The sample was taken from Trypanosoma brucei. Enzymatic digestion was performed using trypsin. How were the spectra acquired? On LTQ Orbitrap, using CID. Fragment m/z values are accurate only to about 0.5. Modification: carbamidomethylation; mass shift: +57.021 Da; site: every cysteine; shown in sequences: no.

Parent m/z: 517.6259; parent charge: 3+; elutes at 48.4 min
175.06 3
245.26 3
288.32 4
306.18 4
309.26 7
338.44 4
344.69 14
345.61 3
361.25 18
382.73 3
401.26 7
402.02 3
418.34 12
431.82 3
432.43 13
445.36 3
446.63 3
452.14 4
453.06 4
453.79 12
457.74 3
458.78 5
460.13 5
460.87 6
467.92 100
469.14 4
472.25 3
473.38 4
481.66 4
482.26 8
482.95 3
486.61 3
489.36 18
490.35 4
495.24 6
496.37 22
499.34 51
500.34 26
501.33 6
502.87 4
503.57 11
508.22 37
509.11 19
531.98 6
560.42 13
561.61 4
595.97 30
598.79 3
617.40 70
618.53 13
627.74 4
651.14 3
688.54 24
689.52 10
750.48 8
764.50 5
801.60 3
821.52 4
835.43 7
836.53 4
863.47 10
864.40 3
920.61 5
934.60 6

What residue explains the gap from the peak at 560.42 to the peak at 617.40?
The difference is 56.98, which corresponds to glycine (G), residue mass 57.02.

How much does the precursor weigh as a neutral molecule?
1549.856 Da, found by subtracting 1.00728 from the m/z and multiplying the difference by 3.

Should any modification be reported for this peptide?
No, nothing to report.

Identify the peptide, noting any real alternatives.
- VPHGVFLLAGAQWR (confidence 0.99)

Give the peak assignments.
309.26	y5^2+
344.69	y6^2+
361.25	y2
401.26	y7^2+
432.43	b8^2+
467.92	b9^2+
489.36	y3
496.37	b10^2+
560.42	y4
561.61	y4 iso1
595.97	b12^2+
617.40	y5
618.53	y5 iso1
688.54	y6
689.52	y6 iso1
750.48	b7
801.60	y7
863.47	b8
864.40	b8 iso1
934.60	b9

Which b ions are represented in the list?
b7, b8, b9, b10 and b12.